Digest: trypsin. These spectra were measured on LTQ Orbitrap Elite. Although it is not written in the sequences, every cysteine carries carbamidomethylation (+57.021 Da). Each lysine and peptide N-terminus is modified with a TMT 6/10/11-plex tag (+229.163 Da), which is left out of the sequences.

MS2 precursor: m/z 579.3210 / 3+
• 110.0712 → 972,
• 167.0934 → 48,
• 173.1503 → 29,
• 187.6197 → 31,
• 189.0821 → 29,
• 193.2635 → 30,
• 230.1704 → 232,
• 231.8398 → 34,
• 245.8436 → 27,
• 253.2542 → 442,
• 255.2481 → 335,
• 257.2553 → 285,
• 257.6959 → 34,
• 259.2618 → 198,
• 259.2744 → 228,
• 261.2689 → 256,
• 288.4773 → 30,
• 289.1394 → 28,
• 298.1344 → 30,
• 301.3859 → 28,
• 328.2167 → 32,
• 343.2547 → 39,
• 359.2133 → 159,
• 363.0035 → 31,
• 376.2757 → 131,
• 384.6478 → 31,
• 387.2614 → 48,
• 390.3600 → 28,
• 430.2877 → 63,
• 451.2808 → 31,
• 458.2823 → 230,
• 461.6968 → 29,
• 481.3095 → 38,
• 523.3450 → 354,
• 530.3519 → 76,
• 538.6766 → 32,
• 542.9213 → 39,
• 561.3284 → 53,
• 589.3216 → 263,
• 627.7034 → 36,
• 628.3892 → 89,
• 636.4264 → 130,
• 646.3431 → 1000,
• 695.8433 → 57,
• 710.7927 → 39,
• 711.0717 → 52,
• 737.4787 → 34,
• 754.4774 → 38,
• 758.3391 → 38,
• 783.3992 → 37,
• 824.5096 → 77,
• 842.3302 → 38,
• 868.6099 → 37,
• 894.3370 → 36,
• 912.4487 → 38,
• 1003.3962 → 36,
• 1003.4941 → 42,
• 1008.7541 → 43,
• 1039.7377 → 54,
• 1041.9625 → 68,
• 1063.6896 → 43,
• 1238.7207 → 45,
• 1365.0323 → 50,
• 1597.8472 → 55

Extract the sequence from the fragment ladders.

The neutral mass calculated from the precursor m/z 579.3210 and charge 3+ is 1734.941 Da.

y series, reading in from the C-terminus, initial value water plus a proton (19.018):
y1 376.2757: +357.2579 = K(+229.16)
y2 523.3450: +147.0693 = F
y3 636.4264: +113.0814 = L/I
y4 737.4787: +101.0523 = T
y5 824.5096: +87.0309 = S
Remainder from the last y ion to MH+: 911.44 = a gap that this step does not resolve

b series, read from the N-terminus, beginning at a proton (1.007):
b1 359.2133: +358.2060 = E with the terminal +229.16
b2 458.2823: +99.0690 = V
b3 589.3216: +131.0393 = M
b4 646.3431: +57.0215 = G
b5 783.3992: +137.0561 = H
b6 912.4487: +129.0495 = E

Record: peptide EVMGHESTLFK, matched; mass 1734.938 Da, calculated. Telling L from I takes more than these masses.

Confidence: very strong
Fragment matches: 646.3431 b4; 110.0712 Imm-H; 523.3450 y2; 589.3216 b3; 230.1704 intact tag; 458.2823 b2; 359.2133 b1; 376.2757 y1; 636.4264 y3; 824.5096 y5; 430.2877 a2; 561.3284 a3; 912.4487 b6; 783.3992 b5; 737.4787 y4